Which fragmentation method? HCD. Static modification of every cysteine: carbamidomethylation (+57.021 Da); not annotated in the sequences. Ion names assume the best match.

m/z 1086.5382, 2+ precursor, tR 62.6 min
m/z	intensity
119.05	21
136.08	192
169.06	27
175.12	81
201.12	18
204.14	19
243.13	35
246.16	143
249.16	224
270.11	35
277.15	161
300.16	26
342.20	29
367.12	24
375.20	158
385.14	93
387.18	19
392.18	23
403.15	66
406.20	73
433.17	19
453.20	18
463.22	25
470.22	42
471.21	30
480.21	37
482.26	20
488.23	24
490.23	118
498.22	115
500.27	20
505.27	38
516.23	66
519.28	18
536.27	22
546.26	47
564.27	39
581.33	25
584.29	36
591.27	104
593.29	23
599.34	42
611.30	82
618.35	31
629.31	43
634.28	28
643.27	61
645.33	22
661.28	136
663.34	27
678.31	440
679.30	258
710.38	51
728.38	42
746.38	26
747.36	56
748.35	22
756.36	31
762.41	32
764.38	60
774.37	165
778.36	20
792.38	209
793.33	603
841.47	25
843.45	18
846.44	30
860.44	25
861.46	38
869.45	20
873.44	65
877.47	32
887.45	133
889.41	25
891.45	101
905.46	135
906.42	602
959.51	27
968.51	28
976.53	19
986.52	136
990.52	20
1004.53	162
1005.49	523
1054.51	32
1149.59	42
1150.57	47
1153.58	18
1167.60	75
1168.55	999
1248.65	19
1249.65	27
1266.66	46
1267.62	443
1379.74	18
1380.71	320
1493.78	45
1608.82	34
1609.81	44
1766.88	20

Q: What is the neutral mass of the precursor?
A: 2171.062 Da, from (m/z − 1.00728) × 2.

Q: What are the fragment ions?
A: [(175.12, "y1 +R"), (246.16, "y2 +A"), (375.20, "y3 +E"), (490.23, "y4 +D"), (591.27, "y5 +T"), (678.31, "y6 +S"), (793.33, "y7 +D"), (906.42, "y8 +L"), (1005.49, "y9 +V"), (1168.55, "y10 +Y"), (1267.62, "y11 +V"), (1380.71, "y12 +L"), (1493.78, "y13 +I"), (1608.82, "y14 +D"), (1766.88, "y16 +GT"), (277.15, "b2 +YL"), (406.20, "b3 +E"), (463.22, "b4 +G"), (564.27, "b5 +T"), (679.30, "b6 +D"), (792.38, "b7 +I"), (905.46, "b8 +L"), (1004.53, "b9 +V"), (1167.60, "b10 +Y"), (1266.66, "b11 +V"), (1379.74, "b12 +L"), (546.26, "b5-18"), (661.28, "b6-18"), (774.37, "b7-18"), (887.45, "b8-18"), (986.52, "b9-18"), (1149.59, "b10-18"), (1248.65, "b11-18"), (249.16, "a2"), (536.27, "a5"), (764.38, "a7"), (877.47, "a8"), (976.53, "a9"), (243.13, "int LE"), (300.16, "int LEG"), (342.20, "int DIL"), (403.15, "int EGTD"), (136.08, "imm(Y)"), (1249.65, "b11-18 13C"), (1609.81, "y14 13C")]

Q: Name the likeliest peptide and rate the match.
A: YLEGTDILVYVLDSTDEAR, 0.99

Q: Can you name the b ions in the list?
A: b2, b3, b4, b5, b6, b7, b8, b9, b10, b11 and b12.

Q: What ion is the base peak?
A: That's y10 at m/z 1168.55, in other words the last 10 residues (YVLDSTDEAR), charge 1+.

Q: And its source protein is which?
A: ADP-ribosylation factor-like protein 11 (ARL11, Q969Q4), residues 77 to 95.